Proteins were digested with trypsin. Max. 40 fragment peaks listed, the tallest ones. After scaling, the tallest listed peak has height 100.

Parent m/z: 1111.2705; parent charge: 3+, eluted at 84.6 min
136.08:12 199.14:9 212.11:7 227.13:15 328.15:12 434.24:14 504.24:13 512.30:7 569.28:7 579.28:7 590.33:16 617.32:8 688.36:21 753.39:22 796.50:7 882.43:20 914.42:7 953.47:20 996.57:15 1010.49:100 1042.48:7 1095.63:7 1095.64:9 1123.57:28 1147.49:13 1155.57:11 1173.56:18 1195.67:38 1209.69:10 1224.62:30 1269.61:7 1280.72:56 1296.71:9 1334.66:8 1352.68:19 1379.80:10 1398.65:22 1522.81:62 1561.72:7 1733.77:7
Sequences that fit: {"ILATLQGVEAVNAVLESTPETPSPLIAINENK": 0.90}
Elemental formula: C147H247N37O50
Explained intensity: 41%
Fragment annotation:
504.24	y4
617.32	y5
688.36	y6
1195.67	y11
1296.71	y12
1522.81	y14
796.50	b8
996.57	b10
1095.64	b11
1209.69	b12
1280.72	b13
1379.80	b14
753.39	y14-NH3 2+
328.15	int TPE